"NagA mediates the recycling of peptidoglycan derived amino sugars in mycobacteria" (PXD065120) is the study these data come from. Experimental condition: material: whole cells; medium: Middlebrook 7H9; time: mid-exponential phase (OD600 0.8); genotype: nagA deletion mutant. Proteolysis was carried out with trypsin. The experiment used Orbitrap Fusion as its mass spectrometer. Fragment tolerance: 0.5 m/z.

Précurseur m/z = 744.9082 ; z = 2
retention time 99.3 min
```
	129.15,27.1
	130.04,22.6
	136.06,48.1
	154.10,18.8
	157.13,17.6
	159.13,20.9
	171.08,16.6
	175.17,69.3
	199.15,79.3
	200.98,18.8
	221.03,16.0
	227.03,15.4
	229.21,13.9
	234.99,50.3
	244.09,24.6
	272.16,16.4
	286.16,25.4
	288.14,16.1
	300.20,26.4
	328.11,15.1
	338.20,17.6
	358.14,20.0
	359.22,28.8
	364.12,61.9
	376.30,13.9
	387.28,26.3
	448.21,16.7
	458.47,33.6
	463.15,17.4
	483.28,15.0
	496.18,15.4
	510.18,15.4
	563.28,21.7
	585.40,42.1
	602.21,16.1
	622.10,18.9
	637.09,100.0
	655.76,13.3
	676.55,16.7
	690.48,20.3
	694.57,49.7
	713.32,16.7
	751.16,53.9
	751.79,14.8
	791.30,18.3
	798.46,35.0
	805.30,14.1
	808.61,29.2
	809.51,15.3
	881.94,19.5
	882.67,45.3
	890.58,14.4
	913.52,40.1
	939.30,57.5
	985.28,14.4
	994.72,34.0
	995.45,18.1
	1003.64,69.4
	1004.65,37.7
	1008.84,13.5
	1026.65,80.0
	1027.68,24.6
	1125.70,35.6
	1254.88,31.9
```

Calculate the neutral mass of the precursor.
1487.802 Da, from (m/z − 1.00728) × 2.

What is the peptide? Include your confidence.
* SM[+15.9949]EVLDNVILALR (prob. 99%)

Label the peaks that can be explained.
175.17 = y1; 288.14 = y2; 359.22 = y3; 585.40 = y5; 798.46 = y7; 913.52 = y8; 1026.65 = y9; 1125.70 = y10; 563.28 = y10^2; 1254.88 = y11; 234.99 = b2; 364.12 = b3; 463.15 = b4; 805.30 = b7; 157.13 = y1-H2O; 1027.68 = y9+i

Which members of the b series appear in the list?
b2, b3, b4 and b7.

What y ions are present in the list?
y1, y2, y3, y5, y7, y8, y9, y10 and y11.

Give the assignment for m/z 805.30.
The ion b7 accounts for m/z 805.30: the first 7 residues (SMEVLDN), charge 1+.